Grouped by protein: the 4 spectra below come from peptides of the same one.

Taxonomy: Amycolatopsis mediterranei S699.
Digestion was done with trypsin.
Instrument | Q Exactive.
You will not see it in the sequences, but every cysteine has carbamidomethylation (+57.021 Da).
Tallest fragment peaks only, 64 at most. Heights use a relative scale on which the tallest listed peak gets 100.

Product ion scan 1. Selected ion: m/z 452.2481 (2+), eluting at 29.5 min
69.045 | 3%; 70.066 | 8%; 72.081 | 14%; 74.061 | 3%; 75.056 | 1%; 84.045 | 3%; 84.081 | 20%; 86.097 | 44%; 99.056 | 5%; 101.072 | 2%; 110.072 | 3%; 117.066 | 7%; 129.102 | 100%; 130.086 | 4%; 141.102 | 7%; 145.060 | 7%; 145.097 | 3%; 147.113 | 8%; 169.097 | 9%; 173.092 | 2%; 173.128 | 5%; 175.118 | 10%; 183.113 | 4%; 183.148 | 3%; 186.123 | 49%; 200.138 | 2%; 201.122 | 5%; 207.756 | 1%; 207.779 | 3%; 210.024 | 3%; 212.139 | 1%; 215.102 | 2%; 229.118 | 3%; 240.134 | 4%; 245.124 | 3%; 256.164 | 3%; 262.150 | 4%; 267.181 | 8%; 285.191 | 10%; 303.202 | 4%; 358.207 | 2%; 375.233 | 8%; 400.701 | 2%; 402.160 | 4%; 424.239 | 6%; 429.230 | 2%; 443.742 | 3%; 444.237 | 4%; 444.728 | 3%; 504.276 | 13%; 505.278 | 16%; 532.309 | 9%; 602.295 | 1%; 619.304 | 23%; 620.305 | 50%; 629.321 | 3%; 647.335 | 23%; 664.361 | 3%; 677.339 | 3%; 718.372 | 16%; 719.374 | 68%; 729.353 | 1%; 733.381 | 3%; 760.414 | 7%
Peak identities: 175.118 is y1 +R | 262.150 is y2 +S | 375.233 is y3 +L | 504.276 is y4 +E | 619.304 is y5 +D | 718.372 is y6 +V | 186.123 is b2 +GK | 285.191 is b3 +V | 245.124 is y2-NH3 | 358.207 is y3-NH3 | 169.097 is b2-NH3 | 267.181 is b3-H2O | 72.081 is imm. V | 84.045 is imm. E-H2O | 84.081 is imm. K-NH3 | 86.097 is imm. L/I
Ranked matches:
* GKVDELSR | 99%
Probably co-isolated: GSLDTQGVK (2+, m/z 452.74): 145.060 is b2 | 147.113 is y1 | 303.202 is y3 | 532.309 is y5 | 647.335 is y6 | 760.414 is y7

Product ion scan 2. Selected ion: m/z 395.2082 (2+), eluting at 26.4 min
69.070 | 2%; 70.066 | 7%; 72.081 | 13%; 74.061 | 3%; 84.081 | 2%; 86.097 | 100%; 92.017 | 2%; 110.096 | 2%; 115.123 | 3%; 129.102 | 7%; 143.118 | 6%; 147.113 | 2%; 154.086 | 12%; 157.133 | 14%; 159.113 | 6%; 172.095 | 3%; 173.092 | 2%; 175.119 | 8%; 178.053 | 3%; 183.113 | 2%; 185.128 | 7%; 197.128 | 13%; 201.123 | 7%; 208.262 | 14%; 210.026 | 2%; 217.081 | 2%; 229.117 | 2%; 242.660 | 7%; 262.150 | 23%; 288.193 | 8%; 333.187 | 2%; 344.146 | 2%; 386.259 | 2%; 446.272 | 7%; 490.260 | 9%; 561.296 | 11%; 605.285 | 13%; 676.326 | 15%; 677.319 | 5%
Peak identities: 175.119 is y1 +R | 262.150 is y2 +S | 333.187 is y3 +A | 446.272 is y4 +L | 561.296 is y5 +D | 676.326 is y6 +D | 229.117 is b2 +LD | 344.146 is b3 +D | 201.123 is a2 | 157.133 is internal-LA-CO | 185.128 is internal-LA | 86.097 is imm. L/I
Ranked matches:
* LDDLASR | 95%

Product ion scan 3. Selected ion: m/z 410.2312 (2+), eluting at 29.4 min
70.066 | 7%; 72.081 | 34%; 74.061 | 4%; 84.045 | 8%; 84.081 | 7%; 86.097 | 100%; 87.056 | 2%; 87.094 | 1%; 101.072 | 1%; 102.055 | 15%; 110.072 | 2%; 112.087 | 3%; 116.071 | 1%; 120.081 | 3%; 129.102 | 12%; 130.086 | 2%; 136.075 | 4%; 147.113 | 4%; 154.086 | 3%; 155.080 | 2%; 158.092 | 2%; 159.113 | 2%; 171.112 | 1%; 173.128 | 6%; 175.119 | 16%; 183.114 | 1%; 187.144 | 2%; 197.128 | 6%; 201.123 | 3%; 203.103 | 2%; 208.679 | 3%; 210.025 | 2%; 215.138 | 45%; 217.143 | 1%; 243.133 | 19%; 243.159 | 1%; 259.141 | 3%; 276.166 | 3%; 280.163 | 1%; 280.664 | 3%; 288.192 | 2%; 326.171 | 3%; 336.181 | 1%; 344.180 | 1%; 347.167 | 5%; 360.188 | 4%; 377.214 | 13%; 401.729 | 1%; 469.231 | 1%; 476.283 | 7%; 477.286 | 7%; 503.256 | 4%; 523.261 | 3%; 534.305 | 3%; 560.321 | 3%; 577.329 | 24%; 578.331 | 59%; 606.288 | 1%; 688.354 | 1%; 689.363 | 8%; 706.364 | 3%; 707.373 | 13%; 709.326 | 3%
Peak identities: 175.119 is y1 +R | 276.166 is y2 +T | 377.214 is y3 +T | 476.283 is y4 +V | 577.329 is y5 +T | 706.364 is y6 +E | 243.133 is b2 +LE | 344.180 is b3 +T | 158.092 is y1-NH3 | 259.141 is y2-NH3 | 360.188 is y3-NH3 | 280.163 is y5-H2O^2+ | 688.354 is y6-H2O | 326.171 is b3-H2O | 215.138 is a2 | 173.128 is internal-TV-CO | 183.114 is internal-TV-H2O | 201.123 is internal-TV | 203.103 is internal-TT | 72.081 is imm. V | 74.061 is imm. T | 84.045 is imm. E-H2O | 86.097 is imm. L/I | 102.055 is imm. E | 112.087 is imm. R-NH3
Ranked matches:
* LETVTTR | 99%

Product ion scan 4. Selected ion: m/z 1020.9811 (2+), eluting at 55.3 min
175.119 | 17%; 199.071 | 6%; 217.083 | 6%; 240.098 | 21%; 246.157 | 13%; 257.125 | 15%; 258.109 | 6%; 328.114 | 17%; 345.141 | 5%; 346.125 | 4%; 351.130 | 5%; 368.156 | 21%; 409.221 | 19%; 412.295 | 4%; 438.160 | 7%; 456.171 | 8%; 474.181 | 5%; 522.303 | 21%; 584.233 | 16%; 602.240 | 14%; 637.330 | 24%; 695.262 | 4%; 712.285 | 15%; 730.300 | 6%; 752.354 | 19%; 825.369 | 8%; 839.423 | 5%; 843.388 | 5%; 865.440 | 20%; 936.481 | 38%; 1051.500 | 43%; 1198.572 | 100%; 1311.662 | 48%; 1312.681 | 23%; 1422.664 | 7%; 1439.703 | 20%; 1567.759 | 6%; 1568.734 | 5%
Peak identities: 175.119 is y1 +R | 246.157 is y2 +A | 409.221 is y3 +Y | 522.303 is y4 +I | 637.330 is y5 +D | 752.354 is y6 +D | 865.440 is y7 +L | 936.481 is y8 +A | 1051.500 is y9 +D | 1198.572 is y10 +F | 1311.662 is y11 +I | 1439.703 is y12 +Q | 1567.759 is y13 +Q | 217.083 is b2 +ES | 346.125 is b3 +E | 474.181 is b4 +Q | 602.240 is b5 +Q | 730.300 is b6 +Q | 843.388 is b7 +I | 1422.664 is y12-NH3 | 839.423 is y14-H2O^2+ | 199.071 is b2-H2O | 328.114 is b3-H2O | 456.171 is b4-H2O | 584.233 is b5-H2O | 712.285 is b6-H2O | 825.369 is b7-H2O | 240.098 is internal-EQ-H2O | 257.125 is internal-QQ | 258.109 is internal-EQ | 345.141 is internal-SEQ
Ranked matches:
* ESEQQQIFDALDDIYAR | 99%

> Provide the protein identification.
PA containing protein (RAM_04395, A0A9R0U696).

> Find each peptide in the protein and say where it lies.
ESEQQQIFDALDDIYAR (27-43), GKVDELSR (189-196), LETVTTR (244-250), LDDLASR (251-257).

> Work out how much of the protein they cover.
Covered residues: 39/374 (10%).